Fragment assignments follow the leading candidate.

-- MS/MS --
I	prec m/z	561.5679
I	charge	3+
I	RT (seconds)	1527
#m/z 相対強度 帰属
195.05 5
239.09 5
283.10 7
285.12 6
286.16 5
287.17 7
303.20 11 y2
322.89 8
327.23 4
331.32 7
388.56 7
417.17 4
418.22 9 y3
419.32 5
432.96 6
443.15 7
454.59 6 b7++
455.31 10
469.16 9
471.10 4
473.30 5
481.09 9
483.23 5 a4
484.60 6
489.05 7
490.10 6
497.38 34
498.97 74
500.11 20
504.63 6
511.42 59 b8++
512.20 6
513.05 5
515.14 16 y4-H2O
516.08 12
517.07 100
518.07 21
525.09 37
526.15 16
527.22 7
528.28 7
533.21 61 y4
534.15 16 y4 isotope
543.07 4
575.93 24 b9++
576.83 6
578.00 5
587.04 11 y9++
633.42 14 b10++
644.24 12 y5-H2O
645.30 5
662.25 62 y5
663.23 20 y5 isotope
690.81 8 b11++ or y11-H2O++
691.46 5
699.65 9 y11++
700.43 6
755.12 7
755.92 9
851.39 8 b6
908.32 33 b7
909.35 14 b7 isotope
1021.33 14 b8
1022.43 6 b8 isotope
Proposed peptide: FHPEPY(ph)GLEDDQR
Confidence in the match: 0.99
Formula: C71H100N19O27P
Calculated monoisotopic mass: 1681.6774 Da
Intensity explained: 44%
Cleavages seen: 8 of 12
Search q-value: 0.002
Protein: Catenin delta-1 (CTNND1, O60716)
Position in protein: 275-287
Species: Homo sapiens
Residues whose order the peaks leave open: F1-H2, P3-E4, P5-Y6, Q12-R13

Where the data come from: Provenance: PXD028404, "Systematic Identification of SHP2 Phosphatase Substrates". The sample under study is from Homo sapiens. Sample details: strain: HEK293 SHP2 knockout; material: cells; genotype: SHP2 C459S/D425A substrate-trapping mutant; treatment: EGF; extract: SHP2 substrate-trap immunoprecipitation, PolyMAC phosphopeptide enrichment. Digest: trypsin. Recorded with CID fragmentation (instrument: LTQ Orbitrap Velos). Fragment tolerance: 0.5 m/z.